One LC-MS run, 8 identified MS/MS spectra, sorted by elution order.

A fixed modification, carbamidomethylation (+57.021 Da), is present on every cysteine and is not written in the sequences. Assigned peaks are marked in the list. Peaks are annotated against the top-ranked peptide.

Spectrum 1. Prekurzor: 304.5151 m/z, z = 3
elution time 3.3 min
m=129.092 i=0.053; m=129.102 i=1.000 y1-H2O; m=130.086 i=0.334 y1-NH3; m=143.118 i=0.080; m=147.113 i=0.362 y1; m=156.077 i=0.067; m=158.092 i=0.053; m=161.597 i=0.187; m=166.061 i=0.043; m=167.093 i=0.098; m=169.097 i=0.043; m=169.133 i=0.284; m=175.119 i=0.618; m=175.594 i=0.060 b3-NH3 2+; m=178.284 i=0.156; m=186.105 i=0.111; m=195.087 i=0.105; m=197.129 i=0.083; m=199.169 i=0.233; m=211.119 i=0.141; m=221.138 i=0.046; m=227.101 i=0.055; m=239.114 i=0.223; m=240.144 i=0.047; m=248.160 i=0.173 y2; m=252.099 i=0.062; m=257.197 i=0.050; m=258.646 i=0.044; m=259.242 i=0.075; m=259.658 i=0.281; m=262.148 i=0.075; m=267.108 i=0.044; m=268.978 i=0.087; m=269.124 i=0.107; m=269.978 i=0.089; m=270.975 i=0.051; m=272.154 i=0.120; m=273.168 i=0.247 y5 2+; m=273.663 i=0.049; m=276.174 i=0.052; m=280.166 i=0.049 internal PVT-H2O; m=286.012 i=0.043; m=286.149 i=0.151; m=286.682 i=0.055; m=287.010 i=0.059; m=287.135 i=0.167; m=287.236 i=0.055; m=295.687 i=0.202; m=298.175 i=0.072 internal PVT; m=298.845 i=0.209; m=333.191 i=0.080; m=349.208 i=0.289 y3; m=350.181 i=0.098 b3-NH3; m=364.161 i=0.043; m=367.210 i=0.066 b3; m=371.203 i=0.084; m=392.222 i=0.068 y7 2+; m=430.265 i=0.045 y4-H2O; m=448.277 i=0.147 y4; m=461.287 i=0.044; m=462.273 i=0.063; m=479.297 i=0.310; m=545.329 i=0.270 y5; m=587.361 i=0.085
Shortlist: {"KTHPVTTK": 0.99}

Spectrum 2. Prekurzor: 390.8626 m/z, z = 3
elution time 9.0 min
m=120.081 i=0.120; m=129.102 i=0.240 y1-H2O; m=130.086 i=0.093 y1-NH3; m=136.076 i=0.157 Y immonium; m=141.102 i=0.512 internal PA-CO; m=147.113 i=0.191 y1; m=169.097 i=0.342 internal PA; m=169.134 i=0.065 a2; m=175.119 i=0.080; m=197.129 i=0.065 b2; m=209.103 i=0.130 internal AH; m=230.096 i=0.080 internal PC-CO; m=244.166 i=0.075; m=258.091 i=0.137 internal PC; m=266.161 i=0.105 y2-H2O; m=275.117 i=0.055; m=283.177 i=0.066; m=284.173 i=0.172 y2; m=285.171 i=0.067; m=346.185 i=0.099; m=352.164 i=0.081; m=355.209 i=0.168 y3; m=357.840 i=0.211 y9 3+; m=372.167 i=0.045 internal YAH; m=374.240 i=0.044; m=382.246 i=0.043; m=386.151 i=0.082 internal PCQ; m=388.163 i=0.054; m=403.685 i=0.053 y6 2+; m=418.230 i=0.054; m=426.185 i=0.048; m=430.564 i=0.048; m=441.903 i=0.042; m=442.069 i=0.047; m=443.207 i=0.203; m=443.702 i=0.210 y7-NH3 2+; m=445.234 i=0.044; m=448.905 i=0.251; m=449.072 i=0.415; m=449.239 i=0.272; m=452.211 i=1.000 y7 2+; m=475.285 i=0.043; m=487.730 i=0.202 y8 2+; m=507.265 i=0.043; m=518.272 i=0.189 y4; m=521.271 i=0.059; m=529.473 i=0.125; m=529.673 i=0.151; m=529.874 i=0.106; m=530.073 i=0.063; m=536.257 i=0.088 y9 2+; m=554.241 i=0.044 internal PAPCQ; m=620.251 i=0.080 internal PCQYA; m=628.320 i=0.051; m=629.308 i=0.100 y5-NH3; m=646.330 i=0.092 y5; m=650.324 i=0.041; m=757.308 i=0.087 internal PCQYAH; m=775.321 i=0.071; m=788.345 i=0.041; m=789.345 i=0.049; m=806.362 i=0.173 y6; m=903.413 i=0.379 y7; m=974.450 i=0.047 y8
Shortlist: {"VPAPCQYAHK": 0.99}

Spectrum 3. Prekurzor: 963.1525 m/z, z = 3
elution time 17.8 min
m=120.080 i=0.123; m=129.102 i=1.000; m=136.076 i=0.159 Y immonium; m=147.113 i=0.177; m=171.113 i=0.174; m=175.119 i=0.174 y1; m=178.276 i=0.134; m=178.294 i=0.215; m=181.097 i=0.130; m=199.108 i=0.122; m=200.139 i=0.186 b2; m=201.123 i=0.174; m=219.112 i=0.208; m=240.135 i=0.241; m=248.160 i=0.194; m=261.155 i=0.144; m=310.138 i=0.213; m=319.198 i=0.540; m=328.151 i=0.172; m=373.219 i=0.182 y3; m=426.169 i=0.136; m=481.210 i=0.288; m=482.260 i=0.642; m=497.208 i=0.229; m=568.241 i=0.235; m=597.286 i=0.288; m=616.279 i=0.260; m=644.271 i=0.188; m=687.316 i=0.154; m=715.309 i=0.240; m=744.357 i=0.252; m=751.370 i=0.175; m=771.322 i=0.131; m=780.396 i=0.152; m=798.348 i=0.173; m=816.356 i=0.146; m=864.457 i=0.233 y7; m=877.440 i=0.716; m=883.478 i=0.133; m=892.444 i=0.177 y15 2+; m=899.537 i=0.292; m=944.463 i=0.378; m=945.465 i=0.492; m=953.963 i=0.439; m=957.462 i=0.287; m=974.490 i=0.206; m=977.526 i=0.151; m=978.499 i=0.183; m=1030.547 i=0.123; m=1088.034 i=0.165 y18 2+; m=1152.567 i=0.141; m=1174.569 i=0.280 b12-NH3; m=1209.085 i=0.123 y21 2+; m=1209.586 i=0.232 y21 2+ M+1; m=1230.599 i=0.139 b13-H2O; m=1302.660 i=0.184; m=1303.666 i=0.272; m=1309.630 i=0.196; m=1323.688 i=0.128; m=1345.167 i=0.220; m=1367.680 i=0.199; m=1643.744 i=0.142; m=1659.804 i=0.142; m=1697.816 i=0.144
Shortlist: {"AKASLNGADIYSGCCTLKIEYAKPTR": 0.90}

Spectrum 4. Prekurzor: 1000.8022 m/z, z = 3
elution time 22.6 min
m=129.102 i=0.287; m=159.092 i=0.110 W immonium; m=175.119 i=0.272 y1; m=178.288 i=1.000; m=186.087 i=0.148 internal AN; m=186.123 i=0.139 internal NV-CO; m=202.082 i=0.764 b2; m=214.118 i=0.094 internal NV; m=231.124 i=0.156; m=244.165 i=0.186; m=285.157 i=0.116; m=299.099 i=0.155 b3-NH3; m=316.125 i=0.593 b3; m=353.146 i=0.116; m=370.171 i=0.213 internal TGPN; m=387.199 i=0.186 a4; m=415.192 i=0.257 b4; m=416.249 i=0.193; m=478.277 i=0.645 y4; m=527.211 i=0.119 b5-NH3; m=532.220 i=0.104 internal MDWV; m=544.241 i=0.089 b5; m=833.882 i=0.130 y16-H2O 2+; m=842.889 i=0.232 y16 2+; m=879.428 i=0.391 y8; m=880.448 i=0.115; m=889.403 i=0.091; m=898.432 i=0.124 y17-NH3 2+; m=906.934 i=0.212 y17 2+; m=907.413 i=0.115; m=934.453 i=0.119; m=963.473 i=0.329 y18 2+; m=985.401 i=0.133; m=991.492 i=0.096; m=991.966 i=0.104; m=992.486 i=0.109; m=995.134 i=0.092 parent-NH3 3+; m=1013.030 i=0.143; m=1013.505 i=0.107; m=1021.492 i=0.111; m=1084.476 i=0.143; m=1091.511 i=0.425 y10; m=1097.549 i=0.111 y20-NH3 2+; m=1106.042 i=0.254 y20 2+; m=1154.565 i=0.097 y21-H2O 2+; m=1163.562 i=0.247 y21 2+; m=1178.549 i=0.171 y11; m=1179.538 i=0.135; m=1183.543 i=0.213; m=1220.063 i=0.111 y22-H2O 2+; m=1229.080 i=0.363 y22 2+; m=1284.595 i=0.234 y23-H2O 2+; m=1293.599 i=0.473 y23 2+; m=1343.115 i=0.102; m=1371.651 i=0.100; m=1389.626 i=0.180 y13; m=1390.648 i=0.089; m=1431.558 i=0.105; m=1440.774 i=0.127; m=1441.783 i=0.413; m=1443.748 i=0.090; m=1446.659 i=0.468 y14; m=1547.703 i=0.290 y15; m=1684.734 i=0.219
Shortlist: {"SNNVEMDWVLKHTGPNSPDTANDGFVR": 0.99}

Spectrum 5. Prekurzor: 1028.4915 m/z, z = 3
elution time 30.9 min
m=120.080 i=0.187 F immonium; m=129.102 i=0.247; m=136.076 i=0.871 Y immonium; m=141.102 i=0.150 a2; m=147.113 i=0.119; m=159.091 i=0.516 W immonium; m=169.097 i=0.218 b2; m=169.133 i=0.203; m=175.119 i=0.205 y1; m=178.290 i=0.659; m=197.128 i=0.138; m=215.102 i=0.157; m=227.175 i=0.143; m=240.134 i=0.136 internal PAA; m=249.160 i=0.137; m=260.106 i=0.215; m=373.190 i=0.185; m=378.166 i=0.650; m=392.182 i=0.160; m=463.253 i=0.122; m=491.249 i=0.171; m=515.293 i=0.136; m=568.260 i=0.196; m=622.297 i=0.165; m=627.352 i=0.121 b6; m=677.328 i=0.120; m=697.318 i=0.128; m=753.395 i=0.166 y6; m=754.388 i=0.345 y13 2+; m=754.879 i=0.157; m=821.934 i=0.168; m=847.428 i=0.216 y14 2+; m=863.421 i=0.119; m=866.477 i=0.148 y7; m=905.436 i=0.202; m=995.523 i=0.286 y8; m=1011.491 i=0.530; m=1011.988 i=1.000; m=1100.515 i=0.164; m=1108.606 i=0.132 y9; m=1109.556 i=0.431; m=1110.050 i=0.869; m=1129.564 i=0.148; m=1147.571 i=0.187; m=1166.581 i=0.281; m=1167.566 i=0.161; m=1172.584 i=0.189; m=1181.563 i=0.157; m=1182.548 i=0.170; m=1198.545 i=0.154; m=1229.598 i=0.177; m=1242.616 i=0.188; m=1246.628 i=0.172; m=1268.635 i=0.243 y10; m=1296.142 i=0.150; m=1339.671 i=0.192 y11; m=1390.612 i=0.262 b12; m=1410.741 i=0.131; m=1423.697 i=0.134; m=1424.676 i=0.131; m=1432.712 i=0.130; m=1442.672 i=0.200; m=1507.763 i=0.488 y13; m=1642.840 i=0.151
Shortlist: {"APYPVVEEENFDWPAACIELEQHLAR": 0.90}
Probable second peptide in the scan: VDYIMQLPVPMDAALNKEELLEYEEK (3+), giving 147.113: y1 | 215.102: b2 | 378.166: b3 | 491.249: b4 | 568.260: y4 | 1423.697: y11

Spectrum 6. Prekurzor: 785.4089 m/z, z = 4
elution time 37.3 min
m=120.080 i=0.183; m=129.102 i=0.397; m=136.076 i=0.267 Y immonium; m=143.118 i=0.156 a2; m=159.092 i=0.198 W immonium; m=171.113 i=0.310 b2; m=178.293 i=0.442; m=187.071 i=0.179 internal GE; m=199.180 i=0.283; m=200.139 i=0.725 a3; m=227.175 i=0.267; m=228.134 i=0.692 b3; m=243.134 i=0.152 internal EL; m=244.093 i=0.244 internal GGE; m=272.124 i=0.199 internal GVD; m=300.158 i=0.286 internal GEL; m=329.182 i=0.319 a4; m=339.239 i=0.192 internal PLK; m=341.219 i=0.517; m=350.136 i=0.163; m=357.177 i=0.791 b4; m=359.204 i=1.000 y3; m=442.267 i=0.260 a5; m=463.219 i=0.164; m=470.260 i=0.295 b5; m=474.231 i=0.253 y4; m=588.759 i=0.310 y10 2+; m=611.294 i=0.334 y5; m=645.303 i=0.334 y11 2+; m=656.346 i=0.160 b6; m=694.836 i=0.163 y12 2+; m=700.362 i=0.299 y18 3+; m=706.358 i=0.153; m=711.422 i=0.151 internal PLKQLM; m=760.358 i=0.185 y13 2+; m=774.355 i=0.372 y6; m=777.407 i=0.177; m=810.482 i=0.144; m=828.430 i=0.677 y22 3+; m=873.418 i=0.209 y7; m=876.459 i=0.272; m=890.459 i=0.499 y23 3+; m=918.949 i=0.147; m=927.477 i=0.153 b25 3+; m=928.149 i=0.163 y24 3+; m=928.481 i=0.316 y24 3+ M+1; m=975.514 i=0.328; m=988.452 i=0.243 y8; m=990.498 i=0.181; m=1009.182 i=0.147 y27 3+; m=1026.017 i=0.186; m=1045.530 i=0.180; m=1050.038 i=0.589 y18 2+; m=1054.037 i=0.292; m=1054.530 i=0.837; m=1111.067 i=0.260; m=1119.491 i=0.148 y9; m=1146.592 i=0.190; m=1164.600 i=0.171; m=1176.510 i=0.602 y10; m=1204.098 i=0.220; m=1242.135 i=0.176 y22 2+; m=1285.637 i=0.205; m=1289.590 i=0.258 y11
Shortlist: {"LGGELWGVDIPLKQLMVIGMDVYHDPSR": 0.99}

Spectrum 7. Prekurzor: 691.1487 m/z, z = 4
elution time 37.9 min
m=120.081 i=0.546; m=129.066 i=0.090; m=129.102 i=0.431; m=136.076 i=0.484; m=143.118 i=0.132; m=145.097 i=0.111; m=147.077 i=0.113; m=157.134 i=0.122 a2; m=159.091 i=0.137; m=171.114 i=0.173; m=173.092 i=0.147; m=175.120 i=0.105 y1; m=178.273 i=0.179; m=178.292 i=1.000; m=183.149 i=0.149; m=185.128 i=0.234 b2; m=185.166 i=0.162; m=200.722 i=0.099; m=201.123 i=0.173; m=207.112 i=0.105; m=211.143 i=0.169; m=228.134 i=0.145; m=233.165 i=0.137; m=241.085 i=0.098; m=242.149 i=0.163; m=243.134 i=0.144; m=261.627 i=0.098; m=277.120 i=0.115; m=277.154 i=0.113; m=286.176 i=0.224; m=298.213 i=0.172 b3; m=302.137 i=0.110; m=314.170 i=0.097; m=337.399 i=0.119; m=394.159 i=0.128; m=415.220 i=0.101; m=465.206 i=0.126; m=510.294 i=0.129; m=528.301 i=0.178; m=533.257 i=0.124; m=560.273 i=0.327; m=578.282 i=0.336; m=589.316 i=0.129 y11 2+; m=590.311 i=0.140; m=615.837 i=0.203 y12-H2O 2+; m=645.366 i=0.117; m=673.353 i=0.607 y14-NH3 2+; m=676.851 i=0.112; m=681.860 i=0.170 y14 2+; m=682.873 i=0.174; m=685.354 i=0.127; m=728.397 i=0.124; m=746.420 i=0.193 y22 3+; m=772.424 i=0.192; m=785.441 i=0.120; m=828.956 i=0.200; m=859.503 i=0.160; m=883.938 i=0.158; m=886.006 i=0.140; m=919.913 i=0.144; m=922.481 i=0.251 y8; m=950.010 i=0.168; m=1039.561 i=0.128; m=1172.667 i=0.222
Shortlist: {"LALVQLLHLAVDLGGAALAPHLDDAVR": 0.90}

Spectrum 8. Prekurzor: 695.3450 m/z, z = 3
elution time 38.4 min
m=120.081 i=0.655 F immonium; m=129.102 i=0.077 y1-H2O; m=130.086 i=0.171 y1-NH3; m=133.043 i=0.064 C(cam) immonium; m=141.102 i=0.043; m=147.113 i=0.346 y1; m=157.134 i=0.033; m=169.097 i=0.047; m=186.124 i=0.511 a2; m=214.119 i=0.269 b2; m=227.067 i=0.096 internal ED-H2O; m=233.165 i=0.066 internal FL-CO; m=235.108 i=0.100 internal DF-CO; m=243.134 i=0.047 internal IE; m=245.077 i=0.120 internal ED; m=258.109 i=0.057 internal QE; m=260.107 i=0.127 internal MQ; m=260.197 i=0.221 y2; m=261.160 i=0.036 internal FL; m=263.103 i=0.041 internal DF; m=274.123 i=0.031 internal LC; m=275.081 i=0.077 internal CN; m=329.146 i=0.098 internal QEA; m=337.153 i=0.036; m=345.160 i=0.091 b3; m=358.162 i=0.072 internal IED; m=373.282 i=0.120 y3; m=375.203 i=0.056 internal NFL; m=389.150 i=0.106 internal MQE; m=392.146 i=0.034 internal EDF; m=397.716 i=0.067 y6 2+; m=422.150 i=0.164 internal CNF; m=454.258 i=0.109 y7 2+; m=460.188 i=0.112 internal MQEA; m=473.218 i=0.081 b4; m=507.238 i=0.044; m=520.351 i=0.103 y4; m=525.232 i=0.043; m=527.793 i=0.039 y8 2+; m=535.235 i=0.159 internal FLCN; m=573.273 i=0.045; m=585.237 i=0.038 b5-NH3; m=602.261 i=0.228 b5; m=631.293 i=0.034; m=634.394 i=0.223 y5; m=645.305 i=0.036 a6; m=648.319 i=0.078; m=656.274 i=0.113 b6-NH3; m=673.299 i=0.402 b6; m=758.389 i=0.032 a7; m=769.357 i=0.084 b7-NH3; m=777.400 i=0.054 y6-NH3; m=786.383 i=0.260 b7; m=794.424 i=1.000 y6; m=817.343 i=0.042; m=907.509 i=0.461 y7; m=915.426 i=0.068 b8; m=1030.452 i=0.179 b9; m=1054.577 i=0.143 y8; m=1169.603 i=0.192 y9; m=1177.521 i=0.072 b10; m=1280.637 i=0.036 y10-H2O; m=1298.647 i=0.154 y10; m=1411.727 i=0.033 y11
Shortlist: {"NVMQEAIEDFLCNFLIK": 0.99}

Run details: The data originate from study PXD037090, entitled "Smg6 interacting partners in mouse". The biological source of the sample is Mus musculus. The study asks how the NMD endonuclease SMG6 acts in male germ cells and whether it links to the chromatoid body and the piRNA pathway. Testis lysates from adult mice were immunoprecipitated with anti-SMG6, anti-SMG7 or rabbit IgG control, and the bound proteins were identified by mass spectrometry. Adult mouse testis lysate in nondenaturing buffer; IP with anti-SMG6, anti-SMG7 or rabbit IgG on Dynabeads Protein G; washed; nanoLC (C18, 30 min gradient) Orbitrap MS with HCD data-dependent acquisition. Sample details: material: chromatoid body from testis; genotype: Smg6 germ-cell conditional knockout (Ngn3-Cre); extract: DDX4 immunoprecipitation (chromatoid body isolation). Digestion was done with trypsin. The mass spectrometer used was LTQ Orbitrap Elite, with HCD as the fragmentation method.